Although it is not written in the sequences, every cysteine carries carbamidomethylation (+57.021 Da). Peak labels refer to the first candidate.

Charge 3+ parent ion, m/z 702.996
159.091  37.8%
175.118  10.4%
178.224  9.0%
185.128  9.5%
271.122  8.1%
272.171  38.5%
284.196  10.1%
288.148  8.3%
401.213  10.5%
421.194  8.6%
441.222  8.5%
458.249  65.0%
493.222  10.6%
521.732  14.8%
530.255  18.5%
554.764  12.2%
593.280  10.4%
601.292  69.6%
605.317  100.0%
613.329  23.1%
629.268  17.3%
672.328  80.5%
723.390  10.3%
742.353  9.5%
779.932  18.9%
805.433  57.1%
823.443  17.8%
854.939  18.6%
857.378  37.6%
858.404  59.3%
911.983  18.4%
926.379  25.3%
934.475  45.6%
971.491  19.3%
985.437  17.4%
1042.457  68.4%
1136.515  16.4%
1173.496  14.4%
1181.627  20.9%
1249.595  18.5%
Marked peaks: {"175.118": "y1", "458.249": "y3", "605.317": "y4", "805.433": "y6", "934.475": "y7", "288.148": "b2", "629.268": "b5", "742.353": "b6", "857.378": "b7", "985.437": "b9", "493.222": "b9++", "1042.457": "b10", "521.732": "b10++", "1173.496": "b11", "441.222": "y3-NH3", "271.122": "b2-NH3", "159.091": "immonium W"}
Suggested sequence: MRPEDIDAGGMETVFPWR
Reliability: high, 99%
PTMs: none
Calculated monoisotopic mass: 2105.9663 Da
Cleavages seen: 11 of 17
Neutral mass: 2105.966 Da
Order not fixed by the main ion series: M1-R2, P3-D5, A8-G9, T13-V14, P16-W17
Likely also present: MSDPWTHAPILWAAEEPR [z=3] - y2 272.171, y3 401.213, y4 530.255, y5 601.292, y6 672.328, y7 858.404, b8 926.379, y8 971.491, b10 1136.515, y10 1181.627, b11 1249.595

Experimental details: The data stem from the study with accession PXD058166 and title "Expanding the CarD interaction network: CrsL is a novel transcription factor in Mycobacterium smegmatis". Organism of origin: Mycolicibacterium smegmatis. Conditions of this sample: material: cells; genotype: ApeB-FLAG; treatment: anhydrotetracycline induction; dose: 10 ng/mL anhydrotetracycline; time: stationary phase (24 h); medium: Middlebrook 7H9 with 0.2% glycerol and 0.05% Tween 80; extract: anti-FLAG immunoprecipitation eluate. Protein cleavage by trypsin. These are HCD spectra acquired on Orbitrap Fusion Lumos.